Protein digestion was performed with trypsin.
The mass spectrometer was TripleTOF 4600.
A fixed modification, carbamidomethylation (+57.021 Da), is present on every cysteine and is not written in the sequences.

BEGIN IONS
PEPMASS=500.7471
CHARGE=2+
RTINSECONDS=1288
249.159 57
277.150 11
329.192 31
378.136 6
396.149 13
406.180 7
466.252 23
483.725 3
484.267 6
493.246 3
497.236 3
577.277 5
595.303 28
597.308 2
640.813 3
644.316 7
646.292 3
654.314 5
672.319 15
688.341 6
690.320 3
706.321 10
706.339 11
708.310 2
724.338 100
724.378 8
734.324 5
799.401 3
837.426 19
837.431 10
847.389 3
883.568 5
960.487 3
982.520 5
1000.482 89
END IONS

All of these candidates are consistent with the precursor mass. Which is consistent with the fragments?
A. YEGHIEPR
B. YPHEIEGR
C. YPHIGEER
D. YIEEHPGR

D fits best. Matched b and y ions by option: 1 for A, 1 for B, 1 for C and 6 for D.

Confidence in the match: 99%
Fragment assignments:
ion	m/z
y3	329.192
y4	466.252
y5	595.303
y6	724.338
y7	837.426
b2	277.150
y5-H2O	577.277
y6-H2O	706.321
a2	249.159
parent	1000.482
int. EEH	396.149